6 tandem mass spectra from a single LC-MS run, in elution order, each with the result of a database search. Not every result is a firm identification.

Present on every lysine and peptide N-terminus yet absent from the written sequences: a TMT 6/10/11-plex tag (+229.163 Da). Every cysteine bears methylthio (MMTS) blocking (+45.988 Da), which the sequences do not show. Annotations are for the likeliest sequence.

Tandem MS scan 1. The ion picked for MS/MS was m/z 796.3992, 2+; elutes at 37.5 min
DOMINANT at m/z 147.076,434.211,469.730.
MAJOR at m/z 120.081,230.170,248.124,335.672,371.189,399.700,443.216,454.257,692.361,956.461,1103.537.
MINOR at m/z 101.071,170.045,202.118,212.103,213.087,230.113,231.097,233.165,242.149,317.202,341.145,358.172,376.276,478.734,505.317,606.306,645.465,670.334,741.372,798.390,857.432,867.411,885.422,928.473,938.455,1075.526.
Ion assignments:
y1 +Q: 147.08
y2 +T: 248.12
b1 +S: 317.20
b2 +H: 454.26
b4 +SE: 670.33
b5 +A: 741.37
b6 +G: 798.39
b6^2: 399.70
b7 +S: 885.42
b7^2: 443.22
b8 +A: 956.46
b8^2: 478.73
b9 +F: 1103.54
y2-H2O: 230.11
y2-NH3: 231.10
y3-H2O: 358.17
b7-H2O: 867.41
b7-H2O^2: 434.21
b8-H2O: 938.46
b8-H2O^2: 469.73
a7: 857.43
int(IQ): 242.15
imm Q: 101.07
imm F: 120.08
cleaved tag: 230.17
First choice: SHSEAGSAFIQTQ
Confidence: confident
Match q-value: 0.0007 | Precursor neutral mass: 1590.784 Da

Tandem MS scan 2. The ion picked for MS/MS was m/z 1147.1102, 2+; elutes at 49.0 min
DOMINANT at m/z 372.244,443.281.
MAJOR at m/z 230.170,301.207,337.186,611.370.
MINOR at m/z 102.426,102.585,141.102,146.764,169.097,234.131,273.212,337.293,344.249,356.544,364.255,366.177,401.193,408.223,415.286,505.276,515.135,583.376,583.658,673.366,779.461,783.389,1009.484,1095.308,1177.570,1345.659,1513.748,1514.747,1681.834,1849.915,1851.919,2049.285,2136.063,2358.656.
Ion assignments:
y18: 1849.92
b1 +A: 301.21
b2 +A: 372.24
b3 +A: 443.28
y13-NH3: 1345.66
a1: 273.21
a2: 344.25
a3: 415.29
cleaved tag: 230.17
First choice: AAASLDTAALSATDM[+15.9949]ALALNR as its M+1 isotope
Confidence: unlikely
Precursor neutral mass: 2292.206 Da (M+1 peak)

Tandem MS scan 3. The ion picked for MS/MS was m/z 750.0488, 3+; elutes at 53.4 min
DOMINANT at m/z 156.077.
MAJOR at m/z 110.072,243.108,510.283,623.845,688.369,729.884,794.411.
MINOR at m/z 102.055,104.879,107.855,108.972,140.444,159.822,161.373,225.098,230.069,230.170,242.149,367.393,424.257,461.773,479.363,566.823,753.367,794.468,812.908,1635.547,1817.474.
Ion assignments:
y1 +H: 156.08
y2 +S: 243.11
b3^2 +KME: 424.26
b5^2 +GD: 510.28
b6^2 +L: 566.82
b7^2 +N: 623.85
b8^2 +E: 688.37
y2-H2O: 225.10
b9-NH3^2: 753.37
int(IQ): 242.15
imm E: 102.06
imm H: 110.07
cleaved tag: 230.17
First choice: KMEGDLNEM[+15.9949]EIQLSH
Confidence: confident
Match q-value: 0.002 | Precursor neutral mass: 2247.125 Da

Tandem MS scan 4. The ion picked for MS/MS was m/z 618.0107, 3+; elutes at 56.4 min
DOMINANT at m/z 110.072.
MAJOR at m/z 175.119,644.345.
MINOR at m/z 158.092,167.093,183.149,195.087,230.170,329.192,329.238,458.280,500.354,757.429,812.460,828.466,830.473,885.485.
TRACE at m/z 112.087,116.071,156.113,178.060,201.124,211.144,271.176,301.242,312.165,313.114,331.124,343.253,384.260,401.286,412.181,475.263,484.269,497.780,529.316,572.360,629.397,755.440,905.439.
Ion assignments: none made
First choice: unknown
Precursor neutral mass: 1851.010 Da

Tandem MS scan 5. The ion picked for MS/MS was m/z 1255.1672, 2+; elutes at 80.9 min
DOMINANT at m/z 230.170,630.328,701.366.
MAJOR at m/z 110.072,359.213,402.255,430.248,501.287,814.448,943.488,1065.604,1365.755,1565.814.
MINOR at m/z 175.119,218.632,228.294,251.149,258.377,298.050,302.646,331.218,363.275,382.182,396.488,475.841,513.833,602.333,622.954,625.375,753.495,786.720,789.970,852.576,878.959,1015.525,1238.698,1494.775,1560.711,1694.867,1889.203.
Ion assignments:
y1 +R: 175.12
y5: 625.38
y9: 1065.60
y13: 1365.76
y14 +E: 1494.78
y15 +A: 1565.81
y16 +E: 1694.87
b1 +E: 359.21
b2 +A: 430.25
b3 +A: 501.29
b4 +E: 630.33
b5 +A: 701.37
b6 +I: 814.45
b7 +E: 943.49
y3-NH3: 382.18
a1: 331.22
a2: 402.26
a4: 602.33
int(LH): 251.15
imm H: 110.07
cleaved tag: 230.17
First choice: EAAEAIEAEGATAPLTELLHSR as its M+1 isotope
Confidence: confident
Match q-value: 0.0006 | Precursor neutral mass: 2508.320 Da (M+1 peak)

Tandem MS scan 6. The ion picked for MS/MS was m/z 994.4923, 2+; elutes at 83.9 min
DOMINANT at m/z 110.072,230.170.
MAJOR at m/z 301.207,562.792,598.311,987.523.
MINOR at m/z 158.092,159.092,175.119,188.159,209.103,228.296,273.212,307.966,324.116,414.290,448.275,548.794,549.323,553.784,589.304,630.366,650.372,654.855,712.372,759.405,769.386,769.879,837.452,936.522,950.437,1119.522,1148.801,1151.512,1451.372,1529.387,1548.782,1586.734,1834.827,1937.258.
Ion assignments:
y1 +R: 175.12
y2 +C: 324.12
y10: 1151.51
b1 +A: 301.21
b2 +F: 448.28
b3 +T: 549.32
b4 +T: 650.37
y1-NH3: 158.09
a1: 273.21
imm W: 159.09
cleaved tag: 230.17
First choice: AFTTWVTNAAIEECR as its M+1 isotope
Confidence: probable
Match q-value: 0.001 | Precursor neutral mass: 1986.970 Da (M+1 peak)

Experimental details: Sample from Oryctolagus cuniculus. Sample details: strain: New Zealand White; material: left ventricular myocardium; tmt channels: daunorubicin-treated and saline control, 3 animals each. The proteins were cleaved with trypsin. The instrument was Q Exactive, and the fragmentation method was HCD.